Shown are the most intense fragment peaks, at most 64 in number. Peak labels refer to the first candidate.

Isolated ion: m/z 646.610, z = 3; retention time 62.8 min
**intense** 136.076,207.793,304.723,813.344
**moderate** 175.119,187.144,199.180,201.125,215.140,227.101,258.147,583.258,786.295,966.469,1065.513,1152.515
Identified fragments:
- 583.258: y4
- 813.344: y6 +TE
- 1152.515: y9 +PEL
- 786.295: b7
- 258.147: y2-H2O
- 187.144: int(LT-CO)
- 215.140: int(LT)
- 227.101: int(PE)
- 136.076: imm. Y
Peptide: SGEEGYYPELTEFC(cam)EK - 60% or another sequence or form - 40%
Precursor neutral mass: 1936.808 Da

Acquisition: Organism: Homo sapiens. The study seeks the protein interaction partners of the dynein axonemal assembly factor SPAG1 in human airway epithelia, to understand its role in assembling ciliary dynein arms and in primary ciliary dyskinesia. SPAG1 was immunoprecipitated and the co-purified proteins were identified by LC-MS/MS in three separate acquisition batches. Proteins were subjected to digestion with trypsin. Instrument: Q Exactive HF; fragmentation: HCD.